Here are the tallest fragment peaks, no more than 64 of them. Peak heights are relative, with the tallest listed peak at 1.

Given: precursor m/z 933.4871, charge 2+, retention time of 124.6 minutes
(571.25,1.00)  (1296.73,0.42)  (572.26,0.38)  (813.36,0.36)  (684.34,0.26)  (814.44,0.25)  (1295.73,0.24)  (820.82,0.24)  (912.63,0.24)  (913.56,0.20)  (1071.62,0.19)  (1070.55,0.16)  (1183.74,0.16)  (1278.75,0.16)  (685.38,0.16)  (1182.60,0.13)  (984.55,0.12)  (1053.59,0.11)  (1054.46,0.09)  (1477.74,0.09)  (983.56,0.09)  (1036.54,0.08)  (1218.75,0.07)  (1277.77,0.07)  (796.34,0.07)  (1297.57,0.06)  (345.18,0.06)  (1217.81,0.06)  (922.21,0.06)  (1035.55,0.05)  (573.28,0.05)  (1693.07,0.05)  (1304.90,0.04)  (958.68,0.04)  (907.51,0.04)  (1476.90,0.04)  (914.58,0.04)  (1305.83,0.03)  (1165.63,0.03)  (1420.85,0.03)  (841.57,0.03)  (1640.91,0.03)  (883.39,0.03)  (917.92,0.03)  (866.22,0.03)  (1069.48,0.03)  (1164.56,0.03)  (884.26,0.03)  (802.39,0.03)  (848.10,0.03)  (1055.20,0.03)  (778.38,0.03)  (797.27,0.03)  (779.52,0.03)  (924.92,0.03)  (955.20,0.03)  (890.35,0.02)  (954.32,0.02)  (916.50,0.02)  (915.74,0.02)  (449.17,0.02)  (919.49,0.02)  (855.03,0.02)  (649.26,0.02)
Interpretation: ILYGDSFSAVEIPEAVR - 0.99
PTMs: none
Precursor mass error: +1.4 ppm
Explained intensity: 54%
Measured neutral mass: 1864.960 Da
What each peak is: 345.18 y3 | 571.25 y5 | 572.26 y5 isotope | 649.26 b6 | 684.34 y6 | 778.38 b7-H2O | 813.36 y7 | 820.82 y15^2 | 883.39 b8 | 912.63 y8 | 954.32 b9 | 983.56 y9 | 1035.55 b10-H2O | 1053.59 b10 | 1070.55 y10 | 1164.56 b11-H2O | 1182.60 b11 | 1217.81 y11 | 1277.77 b12-H2O | 1295.73 b12 | 1476.90 y14

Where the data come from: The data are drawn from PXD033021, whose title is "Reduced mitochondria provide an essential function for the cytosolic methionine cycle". The sample derives from Paratrimastix pyriformis. Recorded for this sample: material: cells; tmt channels: differential centrifugation subcellular fractions (LOPIT). The proteins underwent trypsin digestion. Fragment spectra were generated by CID and measured on Orbitrap Fusion. MS2 resolution: low (0.5 m/z tolerance).